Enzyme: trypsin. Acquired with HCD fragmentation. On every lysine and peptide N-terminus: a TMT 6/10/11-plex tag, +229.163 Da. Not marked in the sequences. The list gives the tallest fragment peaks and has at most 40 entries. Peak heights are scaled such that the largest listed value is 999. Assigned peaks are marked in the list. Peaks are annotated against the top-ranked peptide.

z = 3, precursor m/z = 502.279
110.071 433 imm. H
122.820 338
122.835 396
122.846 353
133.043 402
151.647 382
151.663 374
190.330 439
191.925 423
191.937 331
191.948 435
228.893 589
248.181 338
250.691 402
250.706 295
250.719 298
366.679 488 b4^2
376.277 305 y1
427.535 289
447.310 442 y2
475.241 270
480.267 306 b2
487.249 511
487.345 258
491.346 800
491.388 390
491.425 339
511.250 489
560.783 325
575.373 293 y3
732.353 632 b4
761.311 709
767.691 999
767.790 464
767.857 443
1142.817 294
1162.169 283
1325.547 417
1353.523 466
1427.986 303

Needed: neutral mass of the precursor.
It comes to 1503.815 Da, via (m/z − 1.00728) × 3.

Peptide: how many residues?
A total of 9 residues.

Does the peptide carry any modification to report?
No modifications to list.

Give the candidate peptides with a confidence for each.
SYHDPTQAK - 98%

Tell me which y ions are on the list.
y1, y2 and y3.

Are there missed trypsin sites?
It has none.

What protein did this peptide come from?
Iron-sulfur cluster biosynthesis family protein (BWR10_13995, A0A0D6U533), residues 37 to 45.